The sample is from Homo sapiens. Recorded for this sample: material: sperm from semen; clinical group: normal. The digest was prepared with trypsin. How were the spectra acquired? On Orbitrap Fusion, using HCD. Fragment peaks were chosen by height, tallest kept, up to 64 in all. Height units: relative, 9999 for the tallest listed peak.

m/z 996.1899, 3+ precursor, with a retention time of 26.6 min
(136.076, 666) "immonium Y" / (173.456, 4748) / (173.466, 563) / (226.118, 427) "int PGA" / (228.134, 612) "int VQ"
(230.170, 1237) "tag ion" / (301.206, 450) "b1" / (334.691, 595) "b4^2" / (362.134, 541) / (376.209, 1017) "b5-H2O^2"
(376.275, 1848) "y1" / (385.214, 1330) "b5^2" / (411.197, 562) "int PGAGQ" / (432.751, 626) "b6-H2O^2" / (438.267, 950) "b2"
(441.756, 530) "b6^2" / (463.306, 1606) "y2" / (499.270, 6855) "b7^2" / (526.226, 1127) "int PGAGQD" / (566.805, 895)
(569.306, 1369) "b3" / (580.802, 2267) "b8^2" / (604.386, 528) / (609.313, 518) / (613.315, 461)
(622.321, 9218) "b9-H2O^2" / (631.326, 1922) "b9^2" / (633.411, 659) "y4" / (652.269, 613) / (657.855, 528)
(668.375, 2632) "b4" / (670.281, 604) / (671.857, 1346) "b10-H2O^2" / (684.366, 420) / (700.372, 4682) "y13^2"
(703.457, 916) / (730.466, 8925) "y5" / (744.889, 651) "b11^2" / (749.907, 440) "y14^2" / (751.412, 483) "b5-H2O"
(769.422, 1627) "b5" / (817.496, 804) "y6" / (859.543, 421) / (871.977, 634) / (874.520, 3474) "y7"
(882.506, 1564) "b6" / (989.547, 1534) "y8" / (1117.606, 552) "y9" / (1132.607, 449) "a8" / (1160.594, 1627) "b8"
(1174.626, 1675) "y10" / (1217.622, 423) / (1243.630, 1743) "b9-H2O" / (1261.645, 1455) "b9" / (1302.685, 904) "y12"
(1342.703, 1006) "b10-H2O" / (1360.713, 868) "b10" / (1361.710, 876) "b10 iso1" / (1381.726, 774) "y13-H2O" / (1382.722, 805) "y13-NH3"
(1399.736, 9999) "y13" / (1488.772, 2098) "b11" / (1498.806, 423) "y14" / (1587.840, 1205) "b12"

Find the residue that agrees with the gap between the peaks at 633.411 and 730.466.
Difference 97.055, in line with proline (P) (residue mass 97.053).

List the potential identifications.
(+229.16)-AHMVTLDYTVQVPGAGQDGSPGLSK(+229.16)
Confidence in the match: 99%

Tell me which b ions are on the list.
b1, b2, b3, b4, b5, b6, b7, b8, b9, b10, b11 and b12.

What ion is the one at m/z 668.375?
The peak at m/z 668.375 is b4: the first 4 residues (AHMV), charge 1+.

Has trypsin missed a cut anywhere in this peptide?
None.

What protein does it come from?
Glycine N-methyltransferase (GNMT, Q14749), residues 216 to 240.